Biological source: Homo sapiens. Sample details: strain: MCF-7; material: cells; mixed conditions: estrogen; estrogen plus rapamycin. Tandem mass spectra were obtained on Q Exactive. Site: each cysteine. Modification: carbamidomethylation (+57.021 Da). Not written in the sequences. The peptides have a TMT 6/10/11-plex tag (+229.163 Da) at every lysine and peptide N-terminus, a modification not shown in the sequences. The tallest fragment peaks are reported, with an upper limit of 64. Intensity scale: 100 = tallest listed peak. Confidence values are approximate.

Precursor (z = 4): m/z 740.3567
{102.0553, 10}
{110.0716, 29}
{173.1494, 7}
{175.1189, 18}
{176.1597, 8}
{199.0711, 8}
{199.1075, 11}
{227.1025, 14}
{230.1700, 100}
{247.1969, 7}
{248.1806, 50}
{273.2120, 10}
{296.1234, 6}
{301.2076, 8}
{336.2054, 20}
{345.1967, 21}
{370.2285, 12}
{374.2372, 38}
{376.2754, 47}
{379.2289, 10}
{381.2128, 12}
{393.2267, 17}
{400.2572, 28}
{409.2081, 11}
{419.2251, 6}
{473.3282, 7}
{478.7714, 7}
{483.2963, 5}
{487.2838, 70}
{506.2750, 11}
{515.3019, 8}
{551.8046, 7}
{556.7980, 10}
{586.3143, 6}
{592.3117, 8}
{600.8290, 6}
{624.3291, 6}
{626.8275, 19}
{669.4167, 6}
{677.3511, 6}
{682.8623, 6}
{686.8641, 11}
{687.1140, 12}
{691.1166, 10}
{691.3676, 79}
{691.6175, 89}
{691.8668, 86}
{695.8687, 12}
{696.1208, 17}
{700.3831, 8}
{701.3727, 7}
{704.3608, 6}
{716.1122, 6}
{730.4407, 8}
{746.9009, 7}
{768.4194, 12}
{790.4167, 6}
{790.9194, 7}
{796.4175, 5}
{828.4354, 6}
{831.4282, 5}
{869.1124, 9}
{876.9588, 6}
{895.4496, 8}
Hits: {"DGLRNPETAS[+79.9663]EPLS[+79.9663]EPESQRK": "95%"}
Modifications: phosphorylation on S10 and phosphorylation on S14
Chemical formula: C112[13C]8H200N32[15N]2O48P2
Calculated mass: 2957.3939 Da
Error: +1.3 ppm
Protein match: Mitoguardin 2 (MIGA2, Q7L4E1)
Residues: 211-231
Protein's organism: Homo sapiens
Observed mass: 2957.398 Da
Peak labels: imm E at 102.06, PE-CO internal at 199.11, PE internal at 227.10, intact tag at 230.17, b4²⁺ at 336.21, b1 at 345.20, y4²⁺ at 374.24, y1 at 376.28, b5²⁺ at 393.23, y6-NH3²⁺ at 478.77, y6²⁺ at 487.28, b7²⁺ at 506.28, b3 at 515.30, y7²⁺ at 551.80, b8²⁺ at 556.80, y8-H3PO4²⁺ at 586.31, b9²⁺ at 592.31, b10-H3PO4²⁺ at 626.83, y4-NH3 at 730.44, b5-NH3 at 768.42, b13-H3PO4²⁺ at 796.42